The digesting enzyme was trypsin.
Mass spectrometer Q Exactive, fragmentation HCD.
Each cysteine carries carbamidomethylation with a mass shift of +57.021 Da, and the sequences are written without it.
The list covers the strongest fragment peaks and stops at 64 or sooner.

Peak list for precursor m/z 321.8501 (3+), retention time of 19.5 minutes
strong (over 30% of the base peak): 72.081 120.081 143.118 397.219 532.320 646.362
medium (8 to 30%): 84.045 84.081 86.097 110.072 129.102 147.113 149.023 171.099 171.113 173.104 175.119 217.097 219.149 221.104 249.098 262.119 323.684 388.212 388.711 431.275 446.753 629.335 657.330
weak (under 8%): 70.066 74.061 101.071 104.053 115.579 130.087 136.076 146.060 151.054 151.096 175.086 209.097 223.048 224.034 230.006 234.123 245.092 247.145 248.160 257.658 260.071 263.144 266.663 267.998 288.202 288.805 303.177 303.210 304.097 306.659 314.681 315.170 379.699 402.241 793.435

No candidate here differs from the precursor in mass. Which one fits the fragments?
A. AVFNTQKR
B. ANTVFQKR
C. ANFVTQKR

Best fit: A
b and y ion matches: 11 for A, 4 for B and 6 for C.

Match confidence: 99%
Annotation: y1 = 175.12; y2 = 303.21; y3 = 431.28; y4 = 532.32; y4(2+) = 266.66; y5 = 646.36; y5(2+) = 323.68; y6 = 793.44; y6(2+) = 397.22; y7(2+) = 446.75; b2 = 171.11; y4-H2O(2+) = 257.66; y5-NH3 = 629.34; y5-H2O(2+) = 314.68; y5-NH3(2+) = 315.17; y6-H2O(2+) = 388.21; y6-NH3(2+) = 388.71; a2 = 143.12; internal VF-CO = 219.15; internal FN-CO = 234.12; internal VF = 247.15; internal FN = 262.12; imm V = 72.08; imm T = 74.06; imm Q-NH3 = 84.05; imm K-NH3 = 84.08; imm Q = 101.07; imm F = 120.08